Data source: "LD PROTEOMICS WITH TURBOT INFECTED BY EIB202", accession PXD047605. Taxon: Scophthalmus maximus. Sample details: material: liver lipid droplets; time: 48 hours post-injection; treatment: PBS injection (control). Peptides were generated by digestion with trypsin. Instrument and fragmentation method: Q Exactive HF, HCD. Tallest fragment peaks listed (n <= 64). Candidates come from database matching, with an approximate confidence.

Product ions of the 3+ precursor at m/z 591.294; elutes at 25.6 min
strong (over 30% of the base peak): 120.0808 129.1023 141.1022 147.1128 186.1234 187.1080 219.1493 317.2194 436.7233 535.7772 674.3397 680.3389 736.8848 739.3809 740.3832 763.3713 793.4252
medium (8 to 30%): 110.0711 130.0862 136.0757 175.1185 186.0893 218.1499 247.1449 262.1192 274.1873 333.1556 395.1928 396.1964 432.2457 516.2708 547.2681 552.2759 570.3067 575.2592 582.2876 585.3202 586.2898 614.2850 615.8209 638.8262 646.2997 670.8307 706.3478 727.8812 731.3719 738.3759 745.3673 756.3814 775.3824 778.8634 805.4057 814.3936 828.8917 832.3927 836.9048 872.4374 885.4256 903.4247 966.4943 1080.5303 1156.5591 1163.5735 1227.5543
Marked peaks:
147.1128  y1 +K
218.1499  y2 +A
966.4943  y8
1080.5303  y9 +N
1227.5543  y10 +M(ox)
614.2850  y10++
670.8307  y11++ +I
706.3478  y12++ +A
763.3713  y13++ +N
836.9048  y14++ +F
247.1449  b2 +VF
129.1023  y1-H2O
130.0862  y1-NH3
1163.5735  y10-CH4SO
582.2876  y10-CH4SO++
638.8262  y11-CH4SO++
731.3719  y13-CH4SO++
674.3397  b6-H2O
219.1493  a2
333.1556  FNA internal
120.0808  immonium F
First choice: VFNAIM(ox)NFNKEETAK
Conf.: confident, 99%
Modified residues: oxidation on M6 | Chemical formula: C78H122N20O25S | Intensity explained: 38% | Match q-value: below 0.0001 | Precursor neutral mass: 1770.860 Da